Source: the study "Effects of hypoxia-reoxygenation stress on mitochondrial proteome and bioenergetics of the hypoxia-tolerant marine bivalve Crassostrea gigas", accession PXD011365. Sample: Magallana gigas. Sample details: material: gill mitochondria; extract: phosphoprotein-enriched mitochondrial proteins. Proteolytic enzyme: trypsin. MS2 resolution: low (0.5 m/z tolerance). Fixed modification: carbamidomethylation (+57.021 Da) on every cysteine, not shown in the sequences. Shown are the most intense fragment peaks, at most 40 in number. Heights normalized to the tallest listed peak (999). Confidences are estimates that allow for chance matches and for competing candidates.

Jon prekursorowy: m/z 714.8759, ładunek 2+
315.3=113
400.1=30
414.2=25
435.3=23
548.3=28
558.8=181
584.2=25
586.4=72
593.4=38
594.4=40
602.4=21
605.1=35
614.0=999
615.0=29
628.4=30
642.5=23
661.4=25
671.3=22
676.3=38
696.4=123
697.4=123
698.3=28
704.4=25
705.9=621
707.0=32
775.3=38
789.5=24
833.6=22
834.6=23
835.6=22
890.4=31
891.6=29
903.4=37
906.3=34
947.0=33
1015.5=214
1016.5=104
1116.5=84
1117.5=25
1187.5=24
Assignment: SDPNPELQLFLR, 99%
Mods: none
Chemical formula: C64H101N17O20
Precursor error: -2.5 ppm
Measured neutral mass: 1427.737 Da
Fragment annotation:
414.2	b4
435.3	y3
548.3	y4
614.0	y10++
671.3	y11++
676.3	y5
705.9	parent-H2O++
789.5	y6
1015.5	y8
1016.5	y8 13C